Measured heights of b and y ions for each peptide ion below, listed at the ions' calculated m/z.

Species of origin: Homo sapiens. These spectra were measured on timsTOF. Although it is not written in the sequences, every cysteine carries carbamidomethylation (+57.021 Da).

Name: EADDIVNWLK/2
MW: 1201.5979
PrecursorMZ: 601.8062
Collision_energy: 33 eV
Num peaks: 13
260.20 10 y2
316.11 12 b3
431.14 13 b4
446.28 14 y3
544.22 9 b5
560.32 51 y4
643.29 6 b6
659.39 100 y5
772.47 39 y6
887.50 21 y7
943.42 9 b8
1002.53 22 y8
1073.56 14 y9

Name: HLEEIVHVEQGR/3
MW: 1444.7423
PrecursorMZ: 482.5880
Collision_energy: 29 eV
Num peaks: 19
251.15 26 b2
360.20 35 y3
363.19 13 y6^2
380.19 13 b3
429.73 14 b7^2
469.26 25 y8^2
489.24 100 y4
509.24 28 b4
543.78 30 b9^2
588.31 49 y5
598.31 18 y10^2
622.32 12 b5
636.32 15 b11^2
654.85 29 y11^2
721.39 24 b6
725.37 8 y6
824.44 15 y7
858.45 20 b7
1066.56 10 y9

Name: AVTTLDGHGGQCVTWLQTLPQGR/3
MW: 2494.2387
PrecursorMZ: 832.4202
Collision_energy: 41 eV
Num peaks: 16
272.16 59 b3
400.22 19 y7^2
455.22 56 b10^2
457.25 61 y4
570.34 66 y5
601.32 47 b6
671.38 33 y6
699.33 67 b14^2
792.37 35 b15^2
799.44 100 y7
912.53 47 y8
1005.48 45 y18^2
1037.50 31 b11
1098.61 32 y9
1199.65 54 y10
1397.65 33 b14

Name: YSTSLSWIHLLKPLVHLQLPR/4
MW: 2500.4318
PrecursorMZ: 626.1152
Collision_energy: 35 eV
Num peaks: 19
251.10 65 b2
272.17 71 y2
382.23 60 y6^2
385.26 83 y3
431.77 64 y7^2
513.31 78 y4
536.83 83 y9^2
626.40 32 y5
657.42 66 y11^2
763.46 100 y6
782.50 43 y13^2
862.53 59 y7
932.08 88 y15^2
938.53 27 b16^2
975.59 61 y16^2
975.61 59 y8
1072.66 55 y9
1075.65 63 y18^2
1200.76 34 y10

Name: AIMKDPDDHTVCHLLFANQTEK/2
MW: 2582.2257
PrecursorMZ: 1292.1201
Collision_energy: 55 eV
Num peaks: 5
559.29 84 b5
619.30 100 y5
690.34 93 y6
837.41 54 y7
886.40 59 b8

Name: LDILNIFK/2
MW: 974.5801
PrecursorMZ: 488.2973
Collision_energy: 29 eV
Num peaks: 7
342.20 69 b3
407.27 36 y3
521.31 46 y4
569.33 57 b5
634.39 50 y5
747.48 49 y6
862.50 100 y7